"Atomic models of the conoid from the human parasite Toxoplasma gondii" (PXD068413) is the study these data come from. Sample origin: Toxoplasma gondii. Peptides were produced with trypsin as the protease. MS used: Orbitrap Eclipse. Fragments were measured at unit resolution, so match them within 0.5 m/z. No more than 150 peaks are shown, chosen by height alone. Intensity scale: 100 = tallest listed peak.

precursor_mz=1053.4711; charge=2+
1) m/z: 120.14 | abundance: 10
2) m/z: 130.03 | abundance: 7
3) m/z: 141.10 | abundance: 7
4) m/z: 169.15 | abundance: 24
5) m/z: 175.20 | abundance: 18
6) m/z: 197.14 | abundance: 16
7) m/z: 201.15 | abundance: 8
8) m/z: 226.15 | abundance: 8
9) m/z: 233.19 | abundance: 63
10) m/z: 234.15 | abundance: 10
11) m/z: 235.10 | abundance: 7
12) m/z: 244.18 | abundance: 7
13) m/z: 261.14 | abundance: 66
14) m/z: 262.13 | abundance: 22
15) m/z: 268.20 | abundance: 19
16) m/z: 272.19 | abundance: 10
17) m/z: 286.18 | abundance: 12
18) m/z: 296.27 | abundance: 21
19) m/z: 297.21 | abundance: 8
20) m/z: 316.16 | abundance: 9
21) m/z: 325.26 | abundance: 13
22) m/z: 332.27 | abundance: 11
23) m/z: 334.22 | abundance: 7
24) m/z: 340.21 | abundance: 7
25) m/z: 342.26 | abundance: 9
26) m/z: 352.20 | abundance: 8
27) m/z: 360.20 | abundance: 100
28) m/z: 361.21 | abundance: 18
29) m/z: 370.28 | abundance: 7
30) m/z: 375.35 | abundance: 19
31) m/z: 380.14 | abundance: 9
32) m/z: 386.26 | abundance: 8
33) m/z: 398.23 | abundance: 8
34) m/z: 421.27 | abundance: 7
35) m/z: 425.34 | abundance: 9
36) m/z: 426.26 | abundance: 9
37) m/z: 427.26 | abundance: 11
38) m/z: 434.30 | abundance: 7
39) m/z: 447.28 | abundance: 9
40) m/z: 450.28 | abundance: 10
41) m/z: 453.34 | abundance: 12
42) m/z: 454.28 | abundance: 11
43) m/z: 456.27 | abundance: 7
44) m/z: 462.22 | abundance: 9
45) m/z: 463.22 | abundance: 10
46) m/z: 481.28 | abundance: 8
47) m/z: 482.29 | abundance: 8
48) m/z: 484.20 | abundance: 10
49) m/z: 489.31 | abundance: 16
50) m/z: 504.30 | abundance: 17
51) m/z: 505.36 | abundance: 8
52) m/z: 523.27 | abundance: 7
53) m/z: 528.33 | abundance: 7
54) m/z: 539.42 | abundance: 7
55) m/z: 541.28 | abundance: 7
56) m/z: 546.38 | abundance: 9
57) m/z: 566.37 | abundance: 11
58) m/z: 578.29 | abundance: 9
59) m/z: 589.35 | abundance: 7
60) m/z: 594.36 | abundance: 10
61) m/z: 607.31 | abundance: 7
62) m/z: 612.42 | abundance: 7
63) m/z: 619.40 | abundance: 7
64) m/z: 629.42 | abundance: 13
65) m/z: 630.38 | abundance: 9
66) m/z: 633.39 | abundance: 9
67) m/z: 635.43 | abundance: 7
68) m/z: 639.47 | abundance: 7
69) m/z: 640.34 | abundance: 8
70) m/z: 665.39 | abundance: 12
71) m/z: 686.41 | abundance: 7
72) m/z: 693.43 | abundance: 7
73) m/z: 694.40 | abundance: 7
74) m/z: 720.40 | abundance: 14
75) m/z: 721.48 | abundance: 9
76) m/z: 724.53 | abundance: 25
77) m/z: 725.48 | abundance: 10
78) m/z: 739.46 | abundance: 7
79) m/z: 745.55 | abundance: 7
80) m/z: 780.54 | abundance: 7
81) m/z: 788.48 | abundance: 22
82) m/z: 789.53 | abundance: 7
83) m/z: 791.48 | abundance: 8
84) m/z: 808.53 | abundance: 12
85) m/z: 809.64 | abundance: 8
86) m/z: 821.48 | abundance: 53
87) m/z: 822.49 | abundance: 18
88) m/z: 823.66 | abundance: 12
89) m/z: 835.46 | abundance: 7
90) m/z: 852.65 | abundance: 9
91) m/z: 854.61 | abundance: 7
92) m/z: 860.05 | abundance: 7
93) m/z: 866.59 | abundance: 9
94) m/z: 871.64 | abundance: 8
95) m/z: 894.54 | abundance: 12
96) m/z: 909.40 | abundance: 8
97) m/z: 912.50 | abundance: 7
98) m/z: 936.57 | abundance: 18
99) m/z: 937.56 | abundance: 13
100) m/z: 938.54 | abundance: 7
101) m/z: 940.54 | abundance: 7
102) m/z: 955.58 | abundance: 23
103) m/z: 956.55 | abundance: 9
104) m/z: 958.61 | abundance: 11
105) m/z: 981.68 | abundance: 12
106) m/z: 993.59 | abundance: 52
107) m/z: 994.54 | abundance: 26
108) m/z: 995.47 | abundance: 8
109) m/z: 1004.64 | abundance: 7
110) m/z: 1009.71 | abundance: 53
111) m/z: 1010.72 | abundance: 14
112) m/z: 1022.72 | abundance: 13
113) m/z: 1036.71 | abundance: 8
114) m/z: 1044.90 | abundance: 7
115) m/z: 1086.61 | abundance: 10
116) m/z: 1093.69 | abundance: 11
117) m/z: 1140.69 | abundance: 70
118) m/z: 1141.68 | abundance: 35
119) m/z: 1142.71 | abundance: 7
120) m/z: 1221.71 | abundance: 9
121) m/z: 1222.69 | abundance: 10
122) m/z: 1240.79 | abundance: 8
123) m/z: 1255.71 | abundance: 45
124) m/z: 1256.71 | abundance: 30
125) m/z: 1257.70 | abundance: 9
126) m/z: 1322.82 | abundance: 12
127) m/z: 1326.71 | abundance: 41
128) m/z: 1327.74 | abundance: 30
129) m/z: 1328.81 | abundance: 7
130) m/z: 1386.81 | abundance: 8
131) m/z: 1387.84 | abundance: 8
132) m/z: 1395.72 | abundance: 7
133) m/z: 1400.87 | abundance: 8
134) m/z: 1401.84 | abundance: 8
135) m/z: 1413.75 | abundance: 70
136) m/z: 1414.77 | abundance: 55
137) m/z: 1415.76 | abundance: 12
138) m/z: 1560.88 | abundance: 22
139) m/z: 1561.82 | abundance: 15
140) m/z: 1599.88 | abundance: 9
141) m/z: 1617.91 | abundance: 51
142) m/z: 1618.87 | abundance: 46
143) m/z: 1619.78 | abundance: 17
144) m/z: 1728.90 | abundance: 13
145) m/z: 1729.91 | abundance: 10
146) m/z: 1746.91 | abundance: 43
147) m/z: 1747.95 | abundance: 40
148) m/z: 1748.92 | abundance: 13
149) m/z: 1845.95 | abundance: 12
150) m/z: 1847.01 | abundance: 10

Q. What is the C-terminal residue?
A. R (arginine).

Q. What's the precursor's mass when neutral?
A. 2104.928 Da, i.e. (m/z − 1.00728) × 2.

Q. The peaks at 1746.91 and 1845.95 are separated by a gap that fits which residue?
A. The gap is 99.04, which matches valine (V), residue mass 99.07.

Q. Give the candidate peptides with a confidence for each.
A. M[Oxidation]LVEGFSADFGDTSEELSR
Match probability: 0.99

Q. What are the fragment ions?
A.
| m/z | ion |
|---|---|
| 175.20 | y1 |
| 375.35 | y3 |
| 504.30 | y4 |
| 633.39 | y5 |
| 720.40 | y6 |
| 821.48 | y7 |
| 936.57 | y8 |
| 993.59 | y9 |
| 1140.69 | y10 |
| 1255.71 | y11 |
| 1326.71 | y12 |
| 1413.75 | y13 |
| 1560.88 | y14 |
| 1617.91 | y15 |
| 1746.91 | y16 |
| 1845.95 | y17 |
| 261.14 | b2 |
| 360.20 | b3 |
| 489.31 | b4 |
| 546.38 | b5 |
| 693.43 | b6 |
| 780.54 | b7 |
| 1386.81 | b13 |
| 619.40 | y11-18^2 |
| 1395.72 | y13-18 |
| 1728.90 | y16-18 |
| 342.26 | b3-18 |
| 528.33 | b5-18 |
| 233.19 | a2 |
| 332.27 | a3 |
| 665.39 | a6 |
| 361.21 | b3+i |
| 505.36 | y4+i |
| 721.48 | y6+i |
| 822.49 | y7+i |
| 937.56 | y8+i |
| 994.54 | y9+i |
| 1141.68 | y10+i |
| 1256.71 | y11+i |
| 1327.74 | y12+i |
| 1387.84 | b13+i |
| 1414.77 | y13+i |
| 1561.82 | y14+i |
| 1618.87 | y15+i |
| 1729.91 | y16-18+i |
| 1747.95 | y16+i |
| 1847.01 | y17+i |

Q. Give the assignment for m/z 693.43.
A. Peak m/z 693.43 -> b6: the first 6 residues (MLVEGF), charge 1+.

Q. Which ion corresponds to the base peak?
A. At m/z 360.20 the ion is b3, which denotes the first 3 residues (MLV), charge 1+.

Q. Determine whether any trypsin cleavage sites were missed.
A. There are none.

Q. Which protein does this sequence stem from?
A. GDT1 family protein (TGRH88_007560, A0A7J6KEK0), residues 141 to 159.